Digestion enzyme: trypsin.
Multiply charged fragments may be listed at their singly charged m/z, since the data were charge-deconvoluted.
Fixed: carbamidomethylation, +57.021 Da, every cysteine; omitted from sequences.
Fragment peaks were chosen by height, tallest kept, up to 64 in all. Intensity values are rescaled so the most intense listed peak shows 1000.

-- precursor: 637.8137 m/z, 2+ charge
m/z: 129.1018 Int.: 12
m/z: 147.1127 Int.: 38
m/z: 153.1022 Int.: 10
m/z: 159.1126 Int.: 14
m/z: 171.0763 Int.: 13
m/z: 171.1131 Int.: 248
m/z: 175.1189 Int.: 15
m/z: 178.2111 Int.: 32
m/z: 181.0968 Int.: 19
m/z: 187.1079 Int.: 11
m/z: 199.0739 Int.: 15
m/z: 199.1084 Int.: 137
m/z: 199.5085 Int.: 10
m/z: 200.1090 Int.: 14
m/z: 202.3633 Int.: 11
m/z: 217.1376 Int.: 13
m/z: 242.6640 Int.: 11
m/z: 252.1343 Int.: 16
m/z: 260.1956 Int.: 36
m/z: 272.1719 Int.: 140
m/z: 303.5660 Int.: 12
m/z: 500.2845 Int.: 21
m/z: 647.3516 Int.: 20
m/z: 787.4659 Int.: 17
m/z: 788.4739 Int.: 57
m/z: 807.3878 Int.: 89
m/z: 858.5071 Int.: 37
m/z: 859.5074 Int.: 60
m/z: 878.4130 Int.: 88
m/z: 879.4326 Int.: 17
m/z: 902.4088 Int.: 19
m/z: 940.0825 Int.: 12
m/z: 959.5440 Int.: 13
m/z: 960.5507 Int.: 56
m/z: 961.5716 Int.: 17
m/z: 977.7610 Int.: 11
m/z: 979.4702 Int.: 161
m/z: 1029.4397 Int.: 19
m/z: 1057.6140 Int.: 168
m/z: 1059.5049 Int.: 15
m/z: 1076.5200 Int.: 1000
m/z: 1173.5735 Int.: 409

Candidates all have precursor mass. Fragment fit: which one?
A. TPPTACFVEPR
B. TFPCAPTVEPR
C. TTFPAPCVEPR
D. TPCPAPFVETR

A. b and y ions matched to peaks: 10 for A, 4 for B, 4 for C and 4 for D.

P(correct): 0.99
Assigned peaks: 171.1131 = a2, 175.1189 = y1, 181.0968 = b2-H2O, 199.1084 = b2, 272.1719 = y2, 500.2845 = y4, 647.3516 = y5, 807.3878 = y6, 878.4130 = y7, 979.4702 = y8, 1059.5049 = y9-NH3, 1076.5200 = y9, 1173.5735 = y10